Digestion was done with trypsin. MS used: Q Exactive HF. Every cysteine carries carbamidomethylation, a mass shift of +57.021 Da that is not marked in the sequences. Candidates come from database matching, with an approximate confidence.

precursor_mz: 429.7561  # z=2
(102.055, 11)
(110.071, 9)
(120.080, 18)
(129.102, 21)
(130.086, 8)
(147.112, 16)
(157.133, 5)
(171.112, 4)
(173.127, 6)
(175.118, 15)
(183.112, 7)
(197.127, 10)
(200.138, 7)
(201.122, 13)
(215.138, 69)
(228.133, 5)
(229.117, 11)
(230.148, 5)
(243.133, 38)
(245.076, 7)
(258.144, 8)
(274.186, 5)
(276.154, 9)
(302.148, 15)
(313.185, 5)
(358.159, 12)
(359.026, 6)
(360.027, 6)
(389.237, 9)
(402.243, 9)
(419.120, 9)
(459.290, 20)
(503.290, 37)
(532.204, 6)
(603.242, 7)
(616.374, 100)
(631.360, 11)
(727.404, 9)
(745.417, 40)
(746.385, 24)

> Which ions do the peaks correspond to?
175.118 (y1 +R); 274.186 (y2 +V); 402.243 (y3 +Q); 503.290 (y4 +T); 616.374 (y5 +L); 745.417 (y6 +E); 243.133 (b2 +LE); 727.404 (y6-H2O); 215.138 (a2); 200.138 (int QV-CO); 228.133 (int QV); 102.055 (immonium E)

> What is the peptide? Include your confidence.
1) LELTQVR	confident

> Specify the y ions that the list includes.
y1, y2, y3, y4, y5 and y6.

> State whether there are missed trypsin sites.
None were missed.